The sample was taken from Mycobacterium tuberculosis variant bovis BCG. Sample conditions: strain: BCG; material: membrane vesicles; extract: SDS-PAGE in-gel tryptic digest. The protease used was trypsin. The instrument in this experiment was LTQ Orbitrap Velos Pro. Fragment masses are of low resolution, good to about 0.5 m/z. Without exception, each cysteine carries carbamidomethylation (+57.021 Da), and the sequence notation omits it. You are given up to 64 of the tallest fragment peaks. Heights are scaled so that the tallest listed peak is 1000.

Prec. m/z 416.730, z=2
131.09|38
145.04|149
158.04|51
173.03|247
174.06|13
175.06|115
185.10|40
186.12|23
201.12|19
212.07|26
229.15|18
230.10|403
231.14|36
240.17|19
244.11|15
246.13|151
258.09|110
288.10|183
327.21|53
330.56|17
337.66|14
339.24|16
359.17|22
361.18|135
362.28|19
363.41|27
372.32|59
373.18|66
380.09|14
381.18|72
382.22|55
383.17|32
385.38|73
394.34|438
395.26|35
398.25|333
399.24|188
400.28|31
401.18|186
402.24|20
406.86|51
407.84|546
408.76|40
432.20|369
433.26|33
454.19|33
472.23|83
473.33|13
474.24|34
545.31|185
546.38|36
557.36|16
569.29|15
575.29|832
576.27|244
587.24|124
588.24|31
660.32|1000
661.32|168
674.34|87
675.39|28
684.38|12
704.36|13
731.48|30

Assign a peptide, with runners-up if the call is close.
SSLLADAR
Match confidence: 99%
Other candidates: none

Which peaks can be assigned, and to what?
407.84 precursor-H2O++ | 432.20 y4+ | 401.18 b4+ | 545.31 y5+ | 288.10 b3+ | 246.13 y2+ | 361.18 y3+ | 587.24 b6+ | 175.06 b2+ or y1+ | 472.23 b5+ | 546.38 y5+ isotope | 454.19 b5-H2O+ | 433.26 y4+ isotope | 588.24 b6+ isotope | 402.24 b4+ isotope | 362.28 y3+ isotope | 473.33 b5+ isotope

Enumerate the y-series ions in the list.
y2, y3, y4 and y5.

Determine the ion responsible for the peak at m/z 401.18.
Identity of m/z 401.18: b4+ - the first 4 residues (SSLL), charge 1+.